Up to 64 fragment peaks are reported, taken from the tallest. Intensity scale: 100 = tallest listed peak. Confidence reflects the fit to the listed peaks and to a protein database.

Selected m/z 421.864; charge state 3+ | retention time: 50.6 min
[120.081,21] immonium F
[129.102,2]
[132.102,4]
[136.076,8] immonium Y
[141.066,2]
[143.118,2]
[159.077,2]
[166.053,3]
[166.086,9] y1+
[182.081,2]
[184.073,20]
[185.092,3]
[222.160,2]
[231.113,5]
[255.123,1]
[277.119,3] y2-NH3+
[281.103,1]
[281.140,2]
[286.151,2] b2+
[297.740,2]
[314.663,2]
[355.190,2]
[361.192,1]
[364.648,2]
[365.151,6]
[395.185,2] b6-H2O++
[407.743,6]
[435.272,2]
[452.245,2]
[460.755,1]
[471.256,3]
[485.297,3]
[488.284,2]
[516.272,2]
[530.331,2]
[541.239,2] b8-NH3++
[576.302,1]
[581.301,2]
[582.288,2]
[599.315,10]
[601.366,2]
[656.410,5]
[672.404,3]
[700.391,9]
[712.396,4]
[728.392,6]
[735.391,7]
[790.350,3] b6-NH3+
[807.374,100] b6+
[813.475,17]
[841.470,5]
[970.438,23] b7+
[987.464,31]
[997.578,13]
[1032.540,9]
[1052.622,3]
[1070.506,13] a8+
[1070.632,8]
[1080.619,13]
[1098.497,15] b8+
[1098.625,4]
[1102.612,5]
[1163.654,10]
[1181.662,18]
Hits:
  RERSYDYQF	95%
Formula: C56H78N16O18 | Calculated mass: 1262.5680 Da | Bond coverage: 4 of 8 | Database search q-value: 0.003 | Protein's organism: Homo sapiens | Order taken from the database: R1-E2, R3-D6

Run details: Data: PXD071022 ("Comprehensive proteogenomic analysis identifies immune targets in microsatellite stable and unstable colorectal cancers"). The sample was obtained from Homo sapiens. The sample: material: primary tumor tissue (large intestine); clinical group: colorectal adenocarcinoma; extract: HLA class I peptides (W6/32 immunoprecipitation). Digestion: none; peptides measured without protease treatment. Instrument for these spectra: Orbitrap Ascend.